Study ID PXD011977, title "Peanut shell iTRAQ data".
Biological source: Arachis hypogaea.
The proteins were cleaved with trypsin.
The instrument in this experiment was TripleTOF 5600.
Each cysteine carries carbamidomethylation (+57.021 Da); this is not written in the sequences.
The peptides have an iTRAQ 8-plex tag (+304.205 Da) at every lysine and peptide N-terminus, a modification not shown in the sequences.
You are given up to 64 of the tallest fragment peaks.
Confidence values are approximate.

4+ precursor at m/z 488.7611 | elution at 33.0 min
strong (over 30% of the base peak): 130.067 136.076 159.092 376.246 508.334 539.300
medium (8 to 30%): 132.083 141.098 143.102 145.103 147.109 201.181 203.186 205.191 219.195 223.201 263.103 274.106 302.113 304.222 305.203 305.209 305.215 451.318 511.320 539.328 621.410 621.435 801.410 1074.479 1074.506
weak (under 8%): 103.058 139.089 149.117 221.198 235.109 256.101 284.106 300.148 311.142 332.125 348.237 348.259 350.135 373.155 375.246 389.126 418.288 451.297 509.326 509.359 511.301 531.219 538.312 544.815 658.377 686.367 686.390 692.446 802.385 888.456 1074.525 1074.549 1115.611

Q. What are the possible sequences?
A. AYFDSADWALGK [confident]

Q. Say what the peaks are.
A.
* 136.076 = Y immonium
* 159.092 = W immonium
* 235.109 = FD-CO internal
* 263.103 = FD internal
* 274.106 = DSA internal
* 302.113 = DW internal
* 305.215 = cleaved tag
* 311.142 = YF internal
* 332.125 = FDS-H2O internal
* 348.259 = a1
* 350.135 = FDS internal
* 376.246 = b1
* 451.318 = y1
* 508.334 = y2
* 511.320 = a2
* 621.435 = y3
* 658.377 = a3
* 686.390 = b3
* 801.410 = b4
* 888.456 = b5
* 1074.506 = b7

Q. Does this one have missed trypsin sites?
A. Zero missed sites.

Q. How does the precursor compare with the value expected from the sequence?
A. m/z (calc) = 488.7648; error = -7.6 ppm.

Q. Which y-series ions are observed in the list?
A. y1, y2 and y3.

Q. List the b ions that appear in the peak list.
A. b1, b3, b4, b5 and b7.